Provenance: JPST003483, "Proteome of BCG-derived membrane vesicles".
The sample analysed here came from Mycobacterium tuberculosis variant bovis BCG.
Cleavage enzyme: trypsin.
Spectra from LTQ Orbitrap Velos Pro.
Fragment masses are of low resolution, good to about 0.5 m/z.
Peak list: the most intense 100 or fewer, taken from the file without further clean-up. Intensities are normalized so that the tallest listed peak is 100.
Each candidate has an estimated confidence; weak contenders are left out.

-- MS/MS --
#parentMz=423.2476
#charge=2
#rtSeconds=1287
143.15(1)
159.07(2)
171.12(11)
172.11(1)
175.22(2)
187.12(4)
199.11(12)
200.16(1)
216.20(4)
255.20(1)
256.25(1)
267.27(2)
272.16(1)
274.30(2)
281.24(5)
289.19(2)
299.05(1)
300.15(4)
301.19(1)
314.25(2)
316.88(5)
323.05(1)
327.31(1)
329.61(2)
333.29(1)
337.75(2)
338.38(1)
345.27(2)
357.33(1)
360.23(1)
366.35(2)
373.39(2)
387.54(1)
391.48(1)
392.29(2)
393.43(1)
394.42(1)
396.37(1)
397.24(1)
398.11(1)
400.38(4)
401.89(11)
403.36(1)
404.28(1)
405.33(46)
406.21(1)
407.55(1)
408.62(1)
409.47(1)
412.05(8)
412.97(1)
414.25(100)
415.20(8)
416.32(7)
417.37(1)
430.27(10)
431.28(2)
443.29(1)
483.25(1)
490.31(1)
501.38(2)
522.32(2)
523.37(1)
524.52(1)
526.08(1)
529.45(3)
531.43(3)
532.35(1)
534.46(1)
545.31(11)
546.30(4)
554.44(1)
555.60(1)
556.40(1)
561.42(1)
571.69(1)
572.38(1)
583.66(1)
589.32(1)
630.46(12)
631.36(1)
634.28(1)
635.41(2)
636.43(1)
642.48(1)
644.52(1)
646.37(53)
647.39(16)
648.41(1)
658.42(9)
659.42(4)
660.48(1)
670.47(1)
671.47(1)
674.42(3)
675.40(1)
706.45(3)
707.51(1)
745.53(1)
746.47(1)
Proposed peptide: (cam)-GTTIAAVR
Estimated confidence: 0.85
Modifications: carbamidomethylation on the N-terminus
Chemical formula: C35H64N12O12
Calculated monoisotopic mass: 844.4767 Da
Matched intensity: 35%
Backbone bonds with an ion: 6 of 7
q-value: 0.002
Organism: Mycobacterium tuberculosis
Precursor neutral mass: 844.481 Da
Assigned peaks: precursor-18^2 = 414.25, b(2)-17 = 199.11, y(6) = 630.46, b(4) = 430.27, b(3)-17 = 300.15, b(2) = 216.20, y(5) = 529.45, y(7)^2 = 366.35, y(3) = 345.27, b(4) isotope = 431.28, y(1) = 175.22, y(6) isotope = 631.36